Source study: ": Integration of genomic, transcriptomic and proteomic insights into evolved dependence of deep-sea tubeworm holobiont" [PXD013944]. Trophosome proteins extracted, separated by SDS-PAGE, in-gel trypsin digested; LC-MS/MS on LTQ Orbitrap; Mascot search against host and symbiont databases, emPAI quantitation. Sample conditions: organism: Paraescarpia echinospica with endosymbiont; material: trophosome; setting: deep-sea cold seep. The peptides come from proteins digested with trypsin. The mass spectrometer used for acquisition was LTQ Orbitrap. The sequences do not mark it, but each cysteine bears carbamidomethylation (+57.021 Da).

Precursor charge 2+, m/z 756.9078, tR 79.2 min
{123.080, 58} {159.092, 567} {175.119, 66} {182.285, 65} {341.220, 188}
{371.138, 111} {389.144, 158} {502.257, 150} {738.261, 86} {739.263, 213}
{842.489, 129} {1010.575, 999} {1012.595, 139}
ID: SDWLPANLLQAQR picked at isotope +1 [90%]
Elemental formula: C67H106N20O20; Theoretical neutral mass: 1510.7892 Da; Cleavages seen: 4 of 12; Order taken from the database: S1-W3, P5-A6, N7-Q12
Peaks accounted for: 159.09 (imm W) | 175.12 (y(1)) | 341.22 (int. NLL) | 371.14 (b(3)-H2O) | 389.14 (b(3)) | 842.49 (y(7)) | 1010.58 (y(9))